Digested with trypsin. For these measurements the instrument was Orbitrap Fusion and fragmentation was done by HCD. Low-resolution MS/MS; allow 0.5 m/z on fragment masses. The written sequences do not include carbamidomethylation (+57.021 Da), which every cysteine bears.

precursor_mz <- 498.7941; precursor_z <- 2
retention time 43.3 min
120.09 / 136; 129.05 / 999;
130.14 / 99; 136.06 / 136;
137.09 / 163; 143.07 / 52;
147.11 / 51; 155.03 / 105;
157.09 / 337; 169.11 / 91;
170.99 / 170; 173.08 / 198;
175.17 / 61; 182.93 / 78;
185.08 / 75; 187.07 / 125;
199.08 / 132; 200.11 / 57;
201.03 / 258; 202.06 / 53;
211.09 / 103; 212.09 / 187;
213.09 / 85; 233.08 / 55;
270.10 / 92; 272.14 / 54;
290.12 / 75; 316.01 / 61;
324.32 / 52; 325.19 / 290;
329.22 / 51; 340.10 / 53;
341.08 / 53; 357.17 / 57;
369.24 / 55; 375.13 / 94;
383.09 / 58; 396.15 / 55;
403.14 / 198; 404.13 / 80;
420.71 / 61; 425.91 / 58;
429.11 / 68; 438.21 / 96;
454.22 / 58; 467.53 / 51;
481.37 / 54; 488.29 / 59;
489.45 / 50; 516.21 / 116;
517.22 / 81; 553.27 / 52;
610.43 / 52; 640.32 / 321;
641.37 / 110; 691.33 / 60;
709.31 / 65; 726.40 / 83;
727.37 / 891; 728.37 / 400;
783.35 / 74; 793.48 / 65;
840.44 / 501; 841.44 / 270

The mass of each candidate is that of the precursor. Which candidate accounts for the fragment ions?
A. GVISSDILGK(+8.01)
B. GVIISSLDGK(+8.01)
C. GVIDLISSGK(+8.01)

A
Matched b and y ions by option: 12 for A, 8 for B and 7 for C.

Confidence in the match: secure, 99%
Explained peaks: 129.05 a2 | 137.09 y1-H2O | 155.03 y1 | 157.09 b2 | 212.09 y2 | 270.10 b3 | 325.19 y3 | 329.22 a4 | 357.17 b4 | 420.71 y8(2+) | 438.21 y4 | 553.27 y5 | 640.32 y6 | 641.37 y6 isotope | 709.31 y7-H2O | 727.37 y7 | 728.37 y7 isotope | 840.44 y8 | 841.44 y8 isotope